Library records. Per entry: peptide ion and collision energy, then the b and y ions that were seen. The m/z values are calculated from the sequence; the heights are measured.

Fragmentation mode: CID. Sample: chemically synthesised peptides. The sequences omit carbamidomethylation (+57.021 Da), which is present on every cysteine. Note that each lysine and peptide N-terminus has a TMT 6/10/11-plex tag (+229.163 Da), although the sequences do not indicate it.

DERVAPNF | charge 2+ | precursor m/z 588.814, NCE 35
peak_mz:280.129 | ab:4 | id:y2
peak_mz:345.197 | ab:59 | id:b1
peak_mz:365.208 | ab:10 | id:b4++
peak_mz:377.182 | ab:30 | id:y3
peak_mz:400.727 | ab:19 | id:b5++
peak_mz:448.219 | ab:7 | id:y4
peak_mz:449.253 | ab:11 | id:b6++
peak_mz:474.240 | ab:14 | id:b2
peak_mz:506.275 | ab:100 | id:b7++
peak_mz:630.341 | ab:7 | id:b3
peak_mz:703.389 | ab:12 | id:y6
peak_mz:729.409 | ab:5 | id:b4
peak_mz:800.446 | ab:19 | id:b5
peak_mz:832.431 | ab:58 | id:y7
peak_mz:1011.542 | ab:2 | id:b7

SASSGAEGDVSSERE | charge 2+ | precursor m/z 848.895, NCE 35
peak_mz:304.162 | ab:6 | id:y2
peak_mz:317.202 | ab:6 | id:b1
peak_mz:388.239 | ab:7 | id:b2
peak_mz:433.204 | ab:1 | id:y3
peak_mz:475.271 | ab:6 | id:b3
peak_mz:520.236 | ab:2 | id:y4
peak_mz:562.303 | ab:7 | id:b4
peak_mz:607.268 | ab:6 | id:y5
peak_mz:619.325 | ab:7 | id:b5
peak_mz:690.362 | ab:10 | id:b6
peak_mz:706.337 | ab:96 | id:y6
peak_mz:775.368 | ab:22 | id:b14++
peak_mz:819.405 | ab:29 | id:b7
peak_mz:821.364 | ab:4 | id:y7
peak_mz:876.426 | ab:4 | id:b8
peak_mz:878.385 | ab:23 | id:y8
peak_mz:991.453 | ab:100 | id:b9
peak_mz:1007.428 | ab:6 | id:y9
peak_mz:1078.465 | ab:5 | id:y10
peak_mz:1090.521 | ab:13 | id:b10
peak_mz:1135.486 | ab:11 | id:y11
peak_mz:1177.553 | ab:7 | id:b11
peak_mz:1222.518 | ab:9 | id:y12
peak_mz:1264.585 | ab:2 | id:b12
peak_mz:1309.550 | ab:10 | id:y13
peak_mz:1380.587 | ab:7 | id:y14
peak_mz:1393.628 | ab:7 | id:b13

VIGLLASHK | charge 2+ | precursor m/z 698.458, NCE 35
peak_mz:329.239 | ab:76 | id:b1
peak_mz:336.206 | ab:1 | id:y4++
peak_mz:376.276 | ab:75 | id:y1
peak_mz:392.748 | ab:1 | id:y5++
peak_mz:442.323 | ab:52 | id:b2
peak_mz:449.290 | ab:2 | id:y6++
peak_mz:477.800 | ab:4 | id:y7++
peak_mz:499.344 | ab:59 | id:b3
peak_mz:510.824 | ab:1 | id:b8++
peak_mz:513.335 | ab:61 | id:y2
peak_mz:534.342 | ab:12 | id:y8++
peak_mz:600.367 | ab:87 | id:y3
peak_mz:612.428 | ab:100 | id:b4
peak_mz:671.404 | ab:97 | id:y4
peak_mz:725.512 | ab:88 | id:b5
peak_mz:784.488 | ab:73 | id:y5
peak_mz:796.549 | ab:73 | id:b6
peak_mz:883.581 | ab:45 | id:b7
peak_mz:897.572 | ab:21 | id:y6
peak_mz:954.593 | ab:99 | id:y7
peak_mz:1020.640 | ab:16 | id:b8
peak_mz:1067.677 | ab:95 | id:y8

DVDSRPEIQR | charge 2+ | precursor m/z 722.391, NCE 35
peak_mz:345.197 | ab:8 | id:b1
peak_mz:416.262 | ab:13 | id:y3
peak_mz:443.249 | ab:36 | id:y7++
peak_mz:444.266 | ab:8 | id:b2
peak_mz:450.243 | ab:1 | id:b6++
peak_mz:550.296 | ab:49 | id:y9++
peak_mz:559.292 | ab:100 | id:b3
peak_mz:571.306 | ab:4 | id:b8++
peak_mz:635.335 | ab:5 | id:b9++
peak_mz:642.357 | ab:22 | id:y5
peak_mz:646.325 | ab:4 | id:b4
peak_mz:802.426 | ab:8 | id:b5
peak_mz:885.490 | ab:77 | id:y7
peak_mz:899.478 | ab:1 | id:b6
peak_mz:1000.517 | ab:4 | id:y8
peak_mz:1028.521 | ab:16 | id:b7
peak_mz:1099.585 | ab:11 | id:y9
peak_mz:1141.605 | ab:4 | id:b8
peak_mz:1269.664 | ab:13 | id:b9

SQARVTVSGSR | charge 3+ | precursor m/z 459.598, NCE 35
peak_mz:175.119 | ab:18 | id:y1
peak_mz:317.202 | ab:9 | id:b1
peak_mz:319.172 | ab:11 | id:y3
peak_mz:336.703 | ab:70 | id:b4++
peak_mz:386.237 | ab:7 | id:b5++
peak_mz:406.204 | ab:56 | id:y4
peak_mz:431.249 | ab:4 | id:y8++
peak_mz:436.761 | ab:11 | id:b6++
peak_mz:445.261 | ab:88 | id:b2
peak_mz:466.767 | ab:5 | id:y9++
peak_mz:486.295 | ab:18 | id:b7++
peak_mz:505.273 | ab:35 | id:y5
peak_mz:516.298 | ab:26 | id:b3
peak_mz:529.811 | ab:28 | id:b8++
peak_mz:530.797 | ab:12 | id:y10++
peak_mz:558.322 | ab:58 | id:b9++
peak_mz:601.838 | ab:100 | id:b10++
peak_mz:606.321 | ab:53 | id:y6
peak_mz:705.389 | ab:37 | id:y7